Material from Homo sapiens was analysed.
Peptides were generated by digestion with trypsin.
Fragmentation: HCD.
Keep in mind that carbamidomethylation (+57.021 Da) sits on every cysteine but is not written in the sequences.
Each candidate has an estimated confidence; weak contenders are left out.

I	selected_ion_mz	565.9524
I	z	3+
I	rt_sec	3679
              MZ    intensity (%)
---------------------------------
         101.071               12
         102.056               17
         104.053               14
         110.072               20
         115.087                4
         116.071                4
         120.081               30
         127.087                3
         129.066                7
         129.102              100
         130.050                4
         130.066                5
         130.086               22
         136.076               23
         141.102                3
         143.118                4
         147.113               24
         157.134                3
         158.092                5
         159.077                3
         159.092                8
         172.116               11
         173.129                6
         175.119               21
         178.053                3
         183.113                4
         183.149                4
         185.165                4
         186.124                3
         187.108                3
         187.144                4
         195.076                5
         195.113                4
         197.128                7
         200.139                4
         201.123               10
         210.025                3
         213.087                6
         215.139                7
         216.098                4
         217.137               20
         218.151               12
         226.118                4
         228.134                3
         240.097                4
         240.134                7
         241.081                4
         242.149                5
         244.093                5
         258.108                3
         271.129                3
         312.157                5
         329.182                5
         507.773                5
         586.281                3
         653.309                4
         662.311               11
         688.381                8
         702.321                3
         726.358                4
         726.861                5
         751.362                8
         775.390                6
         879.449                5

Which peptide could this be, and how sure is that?
MLKEWEKFQEEAK 99%

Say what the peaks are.
147.113 (y1); 218.151 (y2); 751.362 (y6); 879.449 (y7); 662.311 (y10²⁺); 726.358 (y11²⁺); 129.102 (y1-H2O); 130.086 (y1-NH3); 200.139 (y2-H2O); 201.123 (y2-NH3); 329.182 (y3-H2O); 586.281 (y5-H2O); 653.309 (y10-H2O²⁺); 217.137 (a2); 101.071 (immonium Q); 102.056 (immonium E); 104.053 (immonium M); 120.081 (immonium F); 159.092 (immonium W); 726.861 (y11²⁺ iso1)